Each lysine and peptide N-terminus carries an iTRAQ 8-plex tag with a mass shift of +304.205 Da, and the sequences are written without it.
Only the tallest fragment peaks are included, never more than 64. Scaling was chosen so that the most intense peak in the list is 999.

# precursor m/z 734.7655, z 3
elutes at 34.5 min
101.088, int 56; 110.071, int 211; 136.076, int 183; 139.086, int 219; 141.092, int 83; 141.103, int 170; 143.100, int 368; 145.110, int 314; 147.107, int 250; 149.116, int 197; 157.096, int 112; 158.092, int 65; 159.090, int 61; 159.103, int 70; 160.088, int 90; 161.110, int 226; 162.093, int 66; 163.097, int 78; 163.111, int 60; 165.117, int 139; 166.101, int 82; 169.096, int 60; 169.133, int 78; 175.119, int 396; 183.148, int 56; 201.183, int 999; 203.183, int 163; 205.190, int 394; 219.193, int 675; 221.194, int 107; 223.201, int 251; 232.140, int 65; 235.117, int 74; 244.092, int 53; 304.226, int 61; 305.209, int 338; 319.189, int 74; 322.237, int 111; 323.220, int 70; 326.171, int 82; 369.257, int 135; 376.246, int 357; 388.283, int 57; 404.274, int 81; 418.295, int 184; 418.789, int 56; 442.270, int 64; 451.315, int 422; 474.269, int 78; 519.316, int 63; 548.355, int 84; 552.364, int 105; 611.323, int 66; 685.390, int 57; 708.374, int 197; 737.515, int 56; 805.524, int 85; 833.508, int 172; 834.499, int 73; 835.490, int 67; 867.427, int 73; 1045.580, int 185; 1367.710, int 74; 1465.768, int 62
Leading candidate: KVGYTPDWVFLLR
Reliability: 99%
Formula: C92[13C]14H164N24[15N]2O24
Mass error: -3.4 ppm
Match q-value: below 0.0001
Neutral mass: 2201.275 Da
Identified fragments: {"136.076": "Imm-Y", "158.092": "y1-NH3", "159.090": "Imm-W", "175.119": "y1", "305.209": "intact tag", "369.257": "b1^2", "418.789": "b2^2", "548.355": "y4", "685.390": "b7^2", "737.515": "b1", "833.508": "y6", "1045.580": "y8", "1465.768": "y12"}

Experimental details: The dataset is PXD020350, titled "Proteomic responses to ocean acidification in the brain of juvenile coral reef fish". The sample analysed here came from Acanthochromis polyacanthus. The study examines how elevated CO2 (short-term, long-term developmental and inter-generational exposure) affects the brain proteome of 5-week-old juvenile spiny damselfish whose parents were either behaviourally sensitive or tolerant to elevated CO2. Pools of three brains per treatment and parental phenotype were labelled with iTRAQ 8-plex, giving two experiments (two family lines) each mixing four CO2 treatments for two parental phenotypes. Conditions of this sample: material: whole brain; time: juvenile, 5 weeks old; extract: protein, tryptic peptides, SCX fractionated; mixed channels: control and elevated CO2 (short-term, long-term, inter-generational) for sensitive and tolerant parental phenotypes. Proteins were subjected to digestion with trypsin. Tandem mass spectra were obtained on Q Exactive HF.